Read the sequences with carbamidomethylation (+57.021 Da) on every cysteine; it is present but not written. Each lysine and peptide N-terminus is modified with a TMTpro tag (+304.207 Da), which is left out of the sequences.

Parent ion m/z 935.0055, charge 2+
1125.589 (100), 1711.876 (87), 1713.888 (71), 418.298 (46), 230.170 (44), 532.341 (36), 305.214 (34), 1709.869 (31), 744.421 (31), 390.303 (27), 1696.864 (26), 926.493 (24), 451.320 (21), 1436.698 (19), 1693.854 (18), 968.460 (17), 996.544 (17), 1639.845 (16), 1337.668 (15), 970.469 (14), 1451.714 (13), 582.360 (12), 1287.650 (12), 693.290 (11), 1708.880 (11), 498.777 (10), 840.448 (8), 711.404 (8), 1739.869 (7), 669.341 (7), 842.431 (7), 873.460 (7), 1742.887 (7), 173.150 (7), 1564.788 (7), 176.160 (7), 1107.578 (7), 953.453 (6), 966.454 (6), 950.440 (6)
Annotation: 451.32: y1, 582.36: y2, 711.40: y3, 840.45: y4, 996.54: y5, 498.78: y5++, 1125.59: y6, 1337.67: y8, 669.34: y8++, 1451.71: y9, 418.30: b1, 532.34: b2, 744.42: b4, 873.46: b5, 1287.65: b8, 1107.58: y6-H2O, 390.30: a1, 926.49: p-NH3++, 305.21: tag ion
Proposed peptides:
1) INPDEREEMK - very strong
Formula: C67[13C]14H135N17[15N]4O26S | Mass error: +0.3 ppm | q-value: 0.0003 | Species: Homo sapiens | Measured neutral mass: 1867.996 Da | Stretches of unproven order: P3-D4

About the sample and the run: organism=Homo sapiens. The sample: strain: HepaRG. The digest was prepared with trypsin.